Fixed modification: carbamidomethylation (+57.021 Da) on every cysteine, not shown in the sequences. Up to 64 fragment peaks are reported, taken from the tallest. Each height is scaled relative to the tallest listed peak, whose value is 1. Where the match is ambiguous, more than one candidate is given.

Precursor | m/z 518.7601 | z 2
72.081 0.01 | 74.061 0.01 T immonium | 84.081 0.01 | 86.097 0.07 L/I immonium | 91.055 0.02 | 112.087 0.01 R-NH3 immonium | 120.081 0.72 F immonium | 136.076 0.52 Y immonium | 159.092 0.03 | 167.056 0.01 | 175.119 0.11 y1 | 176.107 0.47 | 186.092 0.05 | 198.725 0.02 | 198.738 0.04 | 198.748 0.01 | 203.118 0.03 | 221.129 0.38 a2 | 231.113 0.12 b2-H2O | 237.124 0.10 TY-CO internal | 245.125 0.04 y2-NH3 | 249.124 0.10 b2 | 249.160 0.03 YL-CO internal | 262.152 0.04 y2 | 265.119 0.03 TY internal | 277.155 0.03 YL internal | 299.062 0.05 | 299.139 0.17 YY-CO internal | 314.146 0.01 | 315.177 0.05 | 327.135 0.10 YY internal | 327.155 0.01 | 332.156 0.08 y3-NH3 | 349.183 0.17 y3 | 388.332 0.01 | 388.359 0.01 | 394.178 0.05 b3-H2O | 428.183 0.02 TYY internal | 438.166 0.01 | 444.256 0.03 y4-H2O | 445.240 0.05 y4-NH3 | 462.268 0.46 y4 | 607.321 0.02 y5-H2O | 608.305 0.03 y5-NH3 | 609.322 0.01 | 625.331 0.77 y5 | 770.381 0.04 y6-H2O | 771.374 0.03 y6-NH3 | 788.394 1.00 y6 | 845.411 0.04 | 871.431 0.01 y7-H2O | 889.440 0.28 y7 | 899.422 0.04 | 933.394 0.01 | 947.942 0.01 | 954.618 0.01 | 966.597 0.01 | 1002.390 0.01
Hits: {"FTYYLSSR": "99%"}
Modifications: none | Elemental formula: C49H69N11O14 | Monoisotopic mass: 1035.5025 Da | Precursor mass error: +3.0 ppm | Share of listed intensity explained: 85% | Backbone bonds with an ion: 7 of 7 | Observed mass: 1035.506 Da

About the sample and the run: Sample conditions: organism: Treponema phagedenis; material: cell pellet. The enzyme used for digestion was trypsin. Acquisition was done on Q Exactive.